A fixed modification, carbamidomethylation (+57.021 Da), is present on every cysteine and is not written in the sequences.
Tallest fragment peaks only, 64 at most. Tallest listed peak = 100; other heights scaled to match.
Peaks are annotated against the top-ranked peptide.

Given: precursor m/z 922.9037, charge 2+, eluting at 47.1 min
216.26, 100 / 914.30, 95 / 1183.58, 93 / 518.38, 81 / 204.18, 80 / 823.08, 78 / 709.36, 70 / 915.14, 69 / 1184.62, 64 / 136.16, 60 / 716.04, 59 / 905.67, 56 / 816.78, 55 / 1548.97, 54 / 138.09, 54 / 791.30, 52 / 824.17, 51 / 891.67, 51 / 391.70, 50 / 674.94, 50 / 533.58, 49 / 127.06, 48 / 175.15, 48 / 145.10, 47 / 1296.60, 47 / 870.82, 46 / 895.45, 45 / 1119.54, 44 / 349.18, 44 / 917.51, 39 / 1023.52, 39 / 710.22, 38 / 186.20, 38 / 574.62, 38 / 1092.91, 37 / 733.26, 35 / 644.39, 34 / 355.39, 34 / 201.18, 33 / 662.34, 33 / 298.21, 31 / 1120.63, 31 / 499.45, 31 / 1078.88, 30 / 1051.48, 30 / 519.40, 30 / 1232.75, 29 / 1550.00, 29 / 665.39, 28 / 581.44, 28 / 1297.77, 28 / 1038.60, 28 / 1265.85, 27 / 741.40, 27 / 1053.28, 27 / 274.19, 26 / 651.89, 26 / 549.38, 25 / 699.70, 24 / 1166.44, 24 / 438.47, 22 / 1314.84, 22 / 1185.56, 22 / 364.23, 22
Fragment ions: 175.15 y1 +R | 274.19 y2 +V | 518.38 y4 +PM(ox) | 665.39 y5 +M(ox) | 895.45 y7 +DD | 1023.52 y8 +Q | 1183.58 y9 +C | 1296.60 y10 +L | 741.40 y12²⁺ +GQ | 823.08 y13²⁺ +Y | 201.18 b2 +SI | 364.23 b3 +Y | 549.38 b5 +GQ | 662.34 b6 +L | 1166.44 y9-NH3 | 644.39 b6-H2O | 914.30 parent-H2O²⁺ | 136.16 immonium Y | 519.40 y4 iso1 | 1184.62 y9 iso1 | 1297.77 y10 iso1
Top hit: SIYGQLCQDDM(ox)PM(ox)VR
Assignment confidence: 0.99
Next best: none
Formula: C75H121N21O27S3
Calculated mass: 1843.7903 Da
Precursor mass error: +1.4 ppm
Explained intensity: 34%
Backbone bonds with an ion: 10 of 14
Observed mass: 1843.793 Da
Stretches of unproven order: S1-I2, G4-Q5, P12-M13

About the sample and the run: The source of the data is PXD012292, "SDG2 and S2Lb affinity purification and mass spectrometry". Species: Arabidopsis thaliana. Anti-GFP or anti-MYC trap immunoprecipitation from 10-day-old seedlings in modified RIPA buffer; single SDS-PAGE gel slice, in-gel trypsin/LysC digestion; nanoLC C18 100-min gradient on Orbitrap Fusion, HCD MS/MS in ion trap. Sample conditions: material: seedlings; time: 10 days old. Cleaved with trypsin. Instrument | Orbitrap Fusion. Low-resolution MS/MS; allow 0.5 m/z on fragment masses.